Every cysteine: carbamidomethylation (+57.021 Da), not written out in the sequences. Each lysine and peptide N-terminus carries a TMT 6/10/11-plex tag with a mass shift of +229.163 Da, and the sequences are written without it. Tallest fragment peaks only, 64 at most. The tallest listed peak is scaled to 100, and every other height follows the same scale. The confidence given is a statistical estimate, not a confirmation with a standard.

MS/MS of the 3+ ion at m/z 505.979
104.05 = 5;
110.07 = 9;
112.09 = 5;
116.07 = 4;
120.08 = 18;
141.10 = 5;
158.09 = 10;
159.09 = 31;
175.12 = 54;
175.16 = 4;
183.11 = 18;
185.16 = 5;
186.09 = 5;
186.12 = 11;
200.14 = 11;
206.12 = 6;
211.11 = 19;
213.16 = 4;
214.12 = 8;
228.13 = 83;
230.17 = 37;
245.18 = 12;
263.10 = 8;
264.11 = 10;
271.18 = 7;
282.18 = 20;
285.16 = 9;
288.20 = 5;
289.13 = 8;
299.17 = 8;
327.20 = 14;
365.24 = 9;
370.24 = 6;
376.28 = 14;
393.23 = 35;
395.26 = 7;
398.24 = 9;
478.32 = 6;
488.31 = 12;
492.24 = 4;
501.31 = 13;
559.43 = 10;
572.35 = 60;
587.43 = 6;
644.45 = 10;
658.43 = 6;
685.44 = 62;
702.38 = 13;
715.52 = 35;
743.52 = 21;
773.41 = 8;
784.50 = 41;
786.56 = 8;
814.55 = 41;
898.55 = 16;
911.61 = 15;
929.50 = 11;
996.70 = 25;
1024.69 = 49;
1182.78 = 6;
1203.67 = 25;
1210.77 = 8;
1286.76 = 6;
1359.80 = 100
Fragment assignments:
* 104.05 = imm M
* 112.09 = imm R-NH3
* 158.09 = y1-NH3
* 159.09 = imm W
* 175.12 = y1
* 228.13 = internal GVA
* 230.17 = intact tag
* 282.18 = internal APL
* 289.13 = y2-NH3
* 492.24 = y3
* 559.43 = a1
* 587.43 = b1
* 644.45 = b2
* 702.38 = y5
* 715.52 = a3
* 743.52 = b3
* 773.41 = y6
* 786.56 = a4
* 814.55 = b4
* 911.61 = b5
* 929.50 = y8
* 996.70 = a6
* 1024.69 = b6
* 1182.78 = a7
* 1210.77 = b7
Sequence: KGVAPLWMR (confidence 0.99)
Modified residues: only the fixed ones
Elemental formula: C65[13C]8H120N16[15N]2O14S
Intensity explained: 45%
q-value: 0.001
Protein's organism: Homo sapiens
Cleavage: one end was not made by the enzyme

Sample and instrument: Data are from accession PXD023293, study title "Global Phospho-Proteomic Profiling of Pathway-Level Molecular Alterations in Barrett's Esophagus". Species of origin: Homo sapiens. Recorded for this sample: material: esophageal biopsy; multiplexed: Barrett's esophagus, paired adjacent normal and non-Barrett's control biopsies. Cleavage enzyme: trypsin. Tandem mass spectra were obtained on Q Exactive HF-X. These are deconvoluted peaks, so an ion of higher charge, the precursor included, can appear at its 1+ m/z.